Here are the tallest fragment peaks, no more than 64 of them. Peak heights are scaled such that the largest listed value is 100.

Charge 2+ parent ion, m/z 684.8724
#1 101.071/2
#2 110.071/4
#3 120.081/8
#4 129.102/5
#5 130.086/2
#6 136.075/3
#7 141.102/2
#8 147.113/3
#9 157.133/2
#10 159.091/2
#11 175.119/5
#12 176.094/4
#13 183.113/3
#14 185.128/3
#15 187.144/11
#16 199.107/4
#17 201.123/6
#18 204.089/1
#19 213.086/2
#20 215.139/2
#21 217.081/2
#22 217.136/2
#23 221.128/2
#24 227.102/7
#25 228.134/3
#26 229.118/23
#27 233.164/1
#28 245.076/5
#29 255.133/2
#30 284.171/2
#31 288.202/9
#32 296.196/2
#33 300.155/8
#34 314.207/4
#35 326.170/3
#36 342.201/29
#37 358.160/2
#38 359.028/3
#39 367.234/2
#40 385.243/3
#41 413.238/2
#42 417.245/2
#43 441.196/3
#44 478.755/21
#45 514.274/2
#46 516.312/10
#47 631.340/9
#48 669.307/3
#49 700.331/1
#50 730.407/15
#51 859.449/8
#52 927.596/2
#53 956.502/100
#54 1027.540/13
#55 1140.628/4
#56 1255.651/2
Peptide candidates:
  LDLAPEVDVEIR 0.99
Modifications: none
Monoisotopic mass: 1367.7296 Da
Precursor mass error: +0.4 ppm
Explained intensity: 78%
Bonds covered: 11 of 11
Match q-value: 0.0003
What each peak is: 157.133 is internal LA-CO; 175.119 is y1; 185.128 is internal LA; 199.107 is internal PE-CO; 201.123 is a2; 227.102 is internal PE; 229.118 is b2; 288.202 is y2; 300.155 is internal DLA; 314.207 is a3; 326.170 is internal PEV; 342.201 is b3; 385.243 is a4; 413.238 is b4; 417.245 is y3; 441.196 is internal PEVD; 478.755 is y8^2; 514.274 is y9^2; 516.312 is y4; 631.340 is y5; 669.307 is internal PEVDVE; 730.407 is y6; 859.449 is y7; 956.502 is y8; 1027.540 is y9; 1140.628 is y10; 1255.651 is y11

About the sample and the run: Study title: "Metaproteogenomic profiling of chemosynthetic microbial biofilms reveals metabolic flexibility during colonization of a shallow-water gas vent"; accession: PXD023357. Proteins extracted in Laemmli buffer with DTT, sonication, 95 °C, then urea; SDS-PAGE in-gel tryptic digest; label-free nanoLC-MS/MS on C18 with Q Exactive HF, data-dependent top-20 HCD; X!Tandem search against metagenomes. The sample: organism: microbial mat metagenome (Epsilon- and Gammaproteobacteria); material: filamentous microbial biofilm; setting: shallow-water marine gas vent, about 3 m depth; extract: total protein, Laemmli buffer and urea, in-gel trypsin digest; method: label-free nanoLC-MS/MS, C18, Q Exactive HF, data-dependent acquisition. enzyme=trypsin.